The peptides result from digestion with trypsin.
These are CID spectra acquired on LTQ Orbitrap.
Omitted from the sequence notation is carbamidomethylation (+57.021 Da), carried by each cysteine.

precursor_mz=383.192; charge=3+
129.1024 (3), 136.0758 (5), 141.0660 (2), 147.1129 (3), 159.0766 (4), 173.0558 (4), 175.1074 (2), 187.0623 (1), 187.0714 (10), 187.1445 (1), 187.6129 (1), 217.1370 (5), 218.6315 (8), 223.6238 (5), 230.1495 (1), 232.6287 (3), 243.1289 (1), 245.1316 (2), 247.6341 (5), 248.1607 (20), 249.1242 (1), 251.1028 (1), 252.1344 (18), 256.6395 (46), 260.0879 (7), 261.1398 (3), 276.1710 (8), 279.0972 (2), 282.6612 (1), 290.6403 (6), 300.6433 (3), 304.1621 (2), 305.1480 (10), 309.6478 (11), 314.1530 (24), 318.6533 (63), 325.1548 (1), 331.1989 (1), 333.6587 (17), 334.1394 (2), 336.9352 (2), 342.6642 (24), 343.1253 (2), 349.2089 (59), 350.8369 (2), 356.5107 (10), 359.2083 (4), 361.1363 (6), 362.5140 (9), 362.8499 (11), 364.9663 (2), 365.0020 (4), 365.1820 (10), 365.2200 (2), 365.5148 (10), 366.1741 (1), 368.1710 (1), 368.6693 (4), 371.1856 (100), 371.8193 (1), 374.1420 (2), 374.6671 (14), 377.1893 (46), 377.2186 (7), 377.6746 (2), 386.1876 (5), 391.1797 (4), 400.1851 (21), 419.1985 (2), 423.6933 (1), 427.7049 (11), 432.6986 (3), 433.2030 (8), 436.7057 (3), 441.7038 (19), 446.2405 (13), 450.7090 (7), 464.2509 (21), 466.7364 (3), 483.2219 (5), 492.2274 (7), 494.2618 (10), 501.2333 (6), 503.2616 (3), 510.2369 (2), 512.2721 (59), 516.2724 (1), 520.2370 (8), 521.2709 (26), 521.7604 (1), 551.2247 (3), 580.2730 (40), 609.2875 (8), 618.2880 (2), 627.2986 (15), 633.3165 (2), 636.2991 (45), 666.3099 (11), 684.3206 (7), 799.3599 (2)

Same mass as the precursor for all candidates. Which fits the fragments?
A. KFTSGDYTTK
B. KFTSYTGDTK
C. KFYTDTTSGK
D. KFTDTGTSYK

Option A.

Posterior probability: 0.99
Labelled peaks:
y1-H2O 129.1024
Y immonium 136.0758
y1 147.1129
internal GD 173.0558
y3 2+ 175.1074
b4-H2O 2+ 223.6238
y2-H2O 230.1495
b4 2+ 232.6287
y4-H2O 2+ 247.6341
y2 248.1607
internal FT 249.1242
internal DY-CO 251.1028
b5-H2O 2+ 252.1344
y4 2+ 256.6395
internal SGD 260.0879
b5 2+ 261.1398
b2 276.1710
internal DY 279.0972
y5-H2O 2+ 305.1480
b6-H2O 2+ 309.6478
y5 2+ 314.1530
b6 2+ 318.6533
y3-H2O 331.1989
y6-H2O 2+ 333.6587
y6 2+ 342.6642
y3 349.2089
b3-H2O 359.2083
internal TSGD 361.1363
p-H2O 3+ 377.1893
b3 377.2186
b7-H2O 2+ 391.1797
b7 2+ 400.1851
y8 2+ 436.7057
b8-H2O 2+ 441.7038
b4-H2O 446.2405
b8 2+ 450.7090
b4 464.2509
b9-H2O 2+ 492.2274
y4-H2O 494.2618
b9 2+ 501.2333
b5-H2O 503.2616
y9 2+ 510.2369
y4 512.2721
b5 521.2709
y5-H2O 609.2875
b6-H2O 618.2880
y5 627.2986
b6 636.2991
y6-H2O 666.3099
y6 684.3206
b7 799.3599